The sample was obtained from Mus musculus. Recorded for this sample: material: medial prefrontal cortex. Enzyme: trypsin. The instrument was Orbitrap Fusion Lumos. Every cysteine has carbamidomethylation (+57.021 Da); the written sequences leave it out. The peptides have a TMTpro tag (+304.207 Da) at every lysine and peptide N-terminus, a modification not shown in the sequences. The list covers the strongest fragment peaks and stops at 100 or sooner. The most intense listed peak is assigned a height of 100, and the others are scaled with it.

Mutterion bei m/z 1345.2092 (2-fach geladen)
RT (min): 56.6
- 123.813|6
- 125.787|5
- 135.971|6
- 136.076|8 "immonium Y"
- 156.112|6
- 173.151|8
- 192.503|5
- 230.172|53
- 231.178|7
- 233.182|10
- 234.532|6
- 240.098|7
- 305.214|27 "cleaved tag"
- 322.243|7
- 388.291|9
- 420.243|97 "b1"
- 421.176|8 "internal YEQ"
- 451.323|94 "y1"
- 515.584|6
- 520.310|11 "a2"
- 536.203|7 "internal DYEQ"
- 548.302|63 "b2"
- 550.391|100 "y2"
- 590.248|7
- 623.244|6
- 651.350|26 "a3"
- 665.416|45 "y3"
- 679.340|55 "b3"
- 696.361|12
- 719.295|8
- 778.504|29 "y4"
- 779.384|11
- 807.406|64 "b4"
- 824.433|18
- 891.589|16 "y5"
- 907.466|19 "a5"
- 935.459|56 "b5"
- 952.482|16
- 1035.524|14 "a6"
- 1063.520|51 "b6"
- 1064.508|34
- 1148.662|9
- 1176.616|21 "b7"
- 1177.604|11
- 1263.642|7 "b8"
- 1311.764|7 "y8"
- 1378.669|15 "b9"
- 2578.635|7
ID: DQMQQQLSDYEQLLDVK, 99%
Calculated mass: 2688.3926 Da; Precursor error: +4.2 ppm; Taxon: Mus musculus; Measured neutral mass: 2688.404 Da; Order not fixed by the main ion series: Y10-Q12